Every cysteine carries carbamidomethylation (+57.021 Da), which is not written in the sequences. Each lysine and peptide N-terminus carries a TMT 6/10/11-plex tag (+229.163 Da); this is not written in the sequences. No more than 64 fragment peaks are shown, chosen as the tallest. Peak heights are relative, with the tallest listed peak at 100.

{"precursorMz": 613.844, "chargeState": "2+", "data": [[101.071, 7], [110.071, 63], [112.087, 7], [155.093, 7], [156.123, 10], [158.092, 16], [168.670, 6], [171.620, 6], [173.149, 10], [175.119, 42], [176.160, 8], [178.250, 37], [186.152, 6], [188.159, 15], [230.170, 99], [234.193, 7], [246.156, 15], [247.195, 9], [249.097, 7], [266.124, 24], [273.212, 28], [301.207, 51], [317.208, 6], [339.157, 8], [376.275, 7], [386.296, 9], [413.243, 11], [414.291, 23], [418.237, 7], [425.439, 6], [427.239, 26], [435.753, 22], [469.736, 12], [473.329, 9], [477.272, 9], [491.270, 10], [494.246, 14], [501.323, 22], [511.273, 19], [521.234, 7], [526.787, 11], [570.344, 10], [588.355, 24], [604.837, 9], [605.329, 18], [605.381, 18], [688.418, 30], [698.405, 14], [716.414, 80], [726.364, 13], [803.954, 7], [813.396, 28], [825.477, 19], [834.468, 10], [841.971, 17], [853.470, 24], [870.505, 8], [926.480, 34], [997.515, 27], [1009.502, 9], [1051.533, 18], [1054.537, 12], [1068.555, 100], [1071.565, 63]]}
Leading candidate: ALSSQHQAR (confidence 99%)
PTMs: only the fixed ones; Formula: C48[13C]4H88N17[15N]O16; Calculated mass: 1225.6730 Da; From protein: Endoplasmic reticulum chaperone BiP (HSPA5, P11021); Location: 298-306; Organism: Homo sapiens; Stretches of unproven order: none
Ions assigned: 101.07 [imm Q]; 110.07 [imm H]; 112.09 [imm R-NH3]; 158.09 [y1-NH3]; 175.12 [y1]; 230.17 [intact tag]; 246.16 [y2]; 266.12 [int. QH]; 273.21 [a1]; 301.21 [b1]; 386.30 [a2]; 414.29 [b2]; 418.24 [b6-H2O^2]; 427.24 [b6^2]; 473.33 [a3]; 491.27 [b7^2]; 494.25 [y4-NH3]; 501.32 [b3]; 511.27 [y4]; 526.79 [b8^2]; 570.34 [b4-H2O]; 588.36 [b4]; 604.84 [parent-H2O^2]; 605.33 [parent-NH3^2]; 688.42 [a5]; 698.41 [b5-H2O]; 716.41 [b5]; 726.36 [y6]; 813.40 [y7]; 825.48 [a6]; 853.47 [b6]; 926.48 [y8]

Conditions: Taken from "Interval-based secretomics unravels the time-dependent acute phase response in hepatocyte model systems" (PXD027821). Taxonomy: Homo sapiens. Sample details: material: secretome (cell culture supernatant). Digest: trypsin. Recorded on Q Exactive.